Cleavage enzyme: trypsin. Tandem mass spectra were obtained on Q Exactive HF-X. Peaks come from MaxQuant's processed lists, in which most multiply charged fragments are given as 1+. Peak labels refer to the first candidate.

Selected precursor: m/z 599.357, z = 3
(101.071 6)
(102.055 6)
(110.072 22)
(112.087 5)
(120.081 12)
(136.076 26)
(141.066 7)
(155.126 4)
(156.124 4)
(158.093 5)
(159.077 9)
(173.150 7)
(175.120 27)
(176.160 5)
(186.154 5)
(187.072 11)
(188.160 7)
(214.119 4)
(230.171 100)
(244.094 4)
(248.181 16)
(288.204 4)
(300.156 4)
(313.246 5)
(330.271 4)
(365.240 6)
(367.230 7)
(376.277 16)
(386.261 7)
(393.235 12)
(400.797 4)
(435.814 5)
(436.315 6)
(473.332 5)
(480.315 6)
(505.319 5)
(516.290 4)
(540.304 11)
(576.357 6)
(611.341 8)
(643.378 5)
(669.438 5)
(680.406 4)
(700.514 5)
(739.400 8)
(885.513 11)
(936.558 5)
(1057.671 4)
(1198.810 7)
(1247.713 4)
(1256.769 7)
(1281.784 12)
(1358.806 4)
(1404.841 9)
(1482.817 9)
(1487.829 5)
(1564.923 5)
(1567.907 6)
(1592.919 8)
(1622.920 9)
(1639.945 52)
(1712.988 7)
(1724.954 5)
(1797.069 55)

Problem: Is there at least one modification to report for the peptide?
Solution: Yes, the peptide is modified: a TMT 6/10/11-plex tag on the N-terminus and a TMT 6/10/11-plex tag on K7.

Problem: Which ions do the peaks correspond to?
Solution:
- 175.12: y(1)
- 516.29: y(4)
- 1057.67: y(7)
- 1256.77: y(9)
- 393.24: b(1)
- 540.30: b(2)
- 611.34: b(3)
- 739.40: b(4)
- 158.09: y(1)-NH3
- 365.24: a(1)
- 101.07: immonium Q
- 112.09: immonium R-NH3
- 120.08: immonium F
- 136.08: immonium Y
- 230.17: cleaved tag

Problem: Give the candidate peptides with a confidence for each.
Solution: [TMT6plex]-YFAQALK[TMT6plex]LNNR
Assignment confidence: 99%